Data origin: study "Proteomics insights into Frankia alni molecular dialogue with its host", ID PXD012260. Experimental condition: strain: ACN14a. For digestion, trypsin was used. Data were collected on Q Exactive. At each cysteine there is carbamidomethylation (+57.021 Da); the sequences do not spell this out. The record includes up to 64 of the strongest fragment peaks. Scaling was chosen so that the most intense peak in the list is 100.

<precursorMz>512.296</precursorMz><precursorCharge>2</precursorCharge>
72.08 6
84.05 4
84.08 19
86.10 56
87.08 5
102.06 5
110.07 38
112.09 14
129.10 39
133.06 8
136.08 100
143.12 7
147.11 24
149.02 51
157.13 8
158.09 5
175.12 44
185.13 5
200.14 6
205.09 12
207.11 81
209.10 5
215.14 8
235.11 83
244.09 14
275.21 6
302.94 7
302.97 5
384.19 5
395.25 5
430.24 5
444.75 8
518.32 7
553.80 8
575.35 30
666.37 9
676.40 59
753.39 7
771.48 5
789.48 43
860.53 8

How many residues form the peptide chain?
It has 10 residues.

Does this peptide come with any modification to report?
No, none.

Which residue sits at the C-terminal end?
Lysine, written K.

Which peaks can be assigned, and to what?
147.11	y1
275.21	y2
518.32	y5
575.35	y6
676.40	y7
789.48	y8
395.25	y8^2
860.53	y9
235.11	b2
129.10	y1-18
771.48	y8-18
207.11	a2
157.13	int AL-28
185.13	int AL
200.14	int AK
215.14	int LT
84.08	immonium K-17
86.10	immonium L/I
136.08	immonium Y

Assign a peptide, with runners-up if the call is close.
* YALTGTAAKK	very strong, 99%

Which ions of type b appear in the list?
b2.

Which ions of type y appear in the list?
y1, y2, y5, y6, y7, y8 and y9.